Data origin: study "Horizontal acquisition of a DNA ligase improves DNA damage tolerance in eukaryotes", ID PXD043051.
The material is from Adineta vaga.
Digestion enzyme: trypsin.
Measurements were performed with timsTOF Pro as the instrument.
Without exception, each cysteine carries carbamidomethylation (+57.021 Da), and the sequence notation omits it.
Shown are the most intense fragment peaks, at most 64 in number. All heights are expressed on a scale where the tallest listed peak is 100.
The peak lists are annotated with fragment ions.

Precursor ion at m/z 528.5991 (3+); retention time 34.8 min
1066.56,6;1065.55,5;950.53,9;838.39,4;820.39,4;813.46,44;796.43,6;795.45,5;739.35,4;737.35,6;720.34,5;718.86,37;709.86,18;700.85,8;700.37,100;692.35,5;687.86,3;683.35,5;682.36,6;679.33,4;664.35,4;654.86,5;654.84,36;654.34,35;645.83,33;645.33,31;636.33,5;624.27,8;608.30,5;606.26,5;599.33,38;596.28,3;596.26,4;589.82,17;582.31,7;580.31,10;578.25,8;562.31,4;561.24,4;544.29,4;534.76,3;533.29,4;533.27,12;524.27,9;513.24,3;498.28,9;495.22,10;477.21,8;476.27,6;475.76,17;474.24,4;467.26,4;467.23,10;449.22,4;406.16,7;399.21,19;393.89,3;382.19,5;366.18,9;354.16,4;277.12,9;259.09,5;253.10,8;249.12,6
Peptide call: no confident match